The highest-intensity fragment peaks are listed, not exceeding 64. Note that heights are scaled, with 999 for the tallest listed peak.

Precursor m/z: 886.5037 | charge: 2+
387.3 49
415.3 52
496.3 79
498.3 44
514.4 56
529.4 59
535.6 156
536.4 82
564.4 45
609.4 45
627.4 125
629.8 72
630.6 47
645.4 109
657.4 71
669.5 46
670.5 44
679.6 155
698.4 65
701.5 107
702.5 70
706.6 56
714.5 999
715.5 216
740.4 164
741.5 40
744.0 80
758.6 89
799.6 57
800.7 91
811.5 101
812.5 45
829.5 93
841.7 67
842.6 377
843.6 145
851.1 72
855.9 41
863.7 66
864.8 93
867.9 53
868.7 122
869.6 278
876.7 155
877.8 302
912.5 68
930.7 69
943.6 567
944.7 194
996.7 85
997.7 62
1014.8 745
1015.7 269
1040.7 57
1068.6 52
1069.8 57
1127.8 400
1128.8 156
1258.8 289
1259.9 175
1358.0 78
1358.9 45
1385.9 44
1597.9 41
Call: ATLEVMLATKPTEVIR (prob. 99%)
Mods: none; Calculated mass: 1770.9914 Da; Cleavages seen: 12 of 15; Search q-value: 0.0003
Matched peaks:
415.3  b4
496.3  b5-H2O
498.3  y4-H2O
514.4  b5
564.4  y10++
627.4  b6-H2O
645.4  b6
679.6  y12++
714.5  y6
715.5  y6 isotope
740.4  b7-H2O
744.0  y13++
758.6  b7
799.6  b15++
800.7  y14++
811.5  b8-H2O
812.5  b8-H2O isotope
829.5  b8
842.6  y7
843.6  y7 isotope
851.1  y15++
877.8  parent-H2O++
912.5  b9-H2O
930.7  b9
943.6  y8
944.7  y8 isotope
996.7  y9-H2O
1014.8  y9
1015.7  y9 isotope
1040.7  b10-H2O
1127.8  y10
1128.8  y10 isotope
1258.8  y11
1259.9  y11 isotope
1358.0  y12
1358.9  y12 isotope
1385.9  b13
1597.9  b15

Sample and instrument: Metaproteomics of a methanogenic limonene-degrading enrichment culture containing Methanosaeta and the Omnitrophica (OP3) epibiont Candidatus Velamenicoccus archaeovorus, to study its predatory metabolism. Two replicate cultures were split by differential centrifugation into three cell fractions (10kS cells, 100S aggregates, 100S cells), each separated by SDS-PAGE into 10 gel slices. Experimental condition: run type: fraction series; organism: Methanosaeta and Candidatus Velamenicoccus archaeovorus (enrichment culture); material: cells; medium: methanogenic medium with limonene as carbon source; fraction: gel slice 10. enzyme=trypsin. Run on LTQ Orbitrap Velos, fragmented with CID. Expect fragment mass errors of up to 0.5 m/z.